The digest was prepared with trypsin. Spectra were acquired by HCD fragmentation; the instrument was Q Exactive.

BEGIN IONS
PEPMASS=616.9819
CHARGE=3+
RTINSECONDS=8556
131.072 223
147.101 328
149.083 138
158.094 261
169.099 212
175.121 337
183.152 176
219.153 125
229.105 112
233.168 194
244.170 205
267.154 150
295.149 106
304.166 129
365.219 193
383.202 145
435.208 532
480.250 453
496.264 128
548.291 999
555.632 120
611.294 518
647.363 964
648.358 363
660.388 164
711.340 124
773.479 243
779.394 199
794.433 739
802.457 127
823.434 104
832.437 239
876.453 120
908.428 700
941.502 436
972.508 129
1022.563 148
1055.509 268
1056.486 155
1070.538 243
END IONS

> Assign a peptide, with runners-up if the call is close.
MPPAVDPAEFFVLMER, probability 99%

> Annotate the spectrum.
158.094 [y1-NH3], 169.099 [internal-PA], 175.121 [y1], 229.105 [b2], 267.154 [internal-FF-CO], 295.149 [internal-FF], 304.166 [y2], 435.208 [y3], 480.250 [internal-PPAVD], 496.264 [b5], 548.291 [y4], 611.294 [b6], 647.363 [y5], 794.433 [y6], 908.428 [b9], 941.502 [y7], 1055.509 [b10], 1070.538 [y8]

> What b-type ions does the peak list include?
b2, b5, b6, b9 and b10.